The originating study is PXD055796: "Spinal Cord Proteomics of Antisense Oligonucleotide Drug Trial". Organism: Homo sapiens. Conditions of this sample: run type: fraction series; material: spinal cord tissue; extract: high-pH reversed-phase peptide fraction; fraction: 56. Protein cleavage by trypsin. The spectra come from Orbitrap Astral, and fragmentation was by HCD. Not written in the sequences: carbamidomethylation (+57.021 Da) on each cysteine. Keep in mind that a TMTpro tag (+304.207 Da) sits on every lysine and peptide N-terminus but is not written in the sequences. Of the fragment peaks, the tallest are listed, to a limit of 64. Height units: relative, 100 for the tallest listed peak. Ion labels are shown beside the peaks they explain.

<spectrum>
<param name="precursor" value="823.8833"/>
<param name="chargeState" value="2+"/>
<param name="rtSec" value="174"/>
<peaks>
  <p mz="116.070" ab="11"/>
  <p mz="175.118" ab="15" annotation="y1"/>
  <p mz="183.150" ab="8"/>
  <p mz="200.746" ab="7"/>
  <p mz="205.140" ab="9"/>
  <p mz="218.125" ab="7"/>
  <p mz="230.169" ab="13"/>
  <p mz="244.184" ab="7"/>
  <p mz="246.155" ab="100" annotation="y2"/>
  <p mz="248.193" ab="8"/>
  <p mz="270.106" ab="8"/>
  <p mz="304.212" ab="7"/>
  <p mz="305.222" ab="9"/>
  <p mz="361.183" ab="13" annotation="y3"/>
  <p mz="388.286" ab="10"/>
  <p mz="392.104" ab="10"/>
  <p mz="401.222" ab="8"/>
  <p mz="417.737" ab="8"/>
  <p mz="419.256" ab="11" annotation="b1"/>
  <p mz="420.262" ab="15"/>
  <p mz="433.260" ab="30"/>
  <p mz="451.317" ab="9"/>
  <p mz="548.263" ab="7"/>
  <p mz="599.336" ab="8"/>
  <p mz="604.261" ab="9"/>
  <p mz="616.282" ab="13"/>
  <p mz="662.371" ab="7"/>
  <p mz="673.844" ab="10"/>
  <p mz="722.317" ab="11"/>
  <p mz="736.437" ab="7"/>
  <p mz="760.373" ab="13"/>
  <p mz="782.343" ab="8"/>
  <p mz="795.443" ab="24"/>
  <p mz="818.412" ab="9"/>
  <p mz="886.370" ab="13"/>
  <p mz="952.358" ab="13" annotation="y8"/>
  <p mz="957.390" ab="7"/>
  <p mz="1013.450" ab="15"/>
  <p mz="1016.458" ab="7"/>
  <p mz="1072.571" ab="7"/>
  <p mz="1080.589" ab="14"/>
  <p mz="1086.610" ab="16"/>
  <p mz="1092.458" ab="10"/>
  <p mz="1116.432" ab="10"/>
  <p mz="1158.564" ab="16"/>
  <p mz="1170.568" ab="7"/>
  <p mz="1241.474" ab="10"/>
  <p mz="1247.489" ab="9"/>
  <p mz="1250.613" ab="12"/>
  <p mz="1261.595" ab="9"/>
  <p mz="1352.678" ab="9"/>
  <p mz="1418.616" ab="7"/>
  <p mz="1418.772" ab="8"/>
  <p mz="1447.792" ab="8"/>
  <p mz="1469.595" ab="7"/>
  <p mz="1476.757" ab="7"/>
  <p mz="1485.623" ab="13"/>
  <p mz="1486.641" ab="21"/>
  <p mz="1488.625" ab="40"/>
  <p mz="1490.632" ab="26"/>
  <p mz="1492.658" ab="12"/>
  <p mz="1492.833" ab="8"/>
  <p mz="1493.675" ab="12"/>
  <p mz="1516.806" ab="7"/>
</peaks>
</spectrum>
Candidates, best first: {"NLYCCAAEDAR": "secure"}
Formula: C61[13C]7H108N18[15N]2O23S2
Theoretical neutral mass: 1645.7513 Da
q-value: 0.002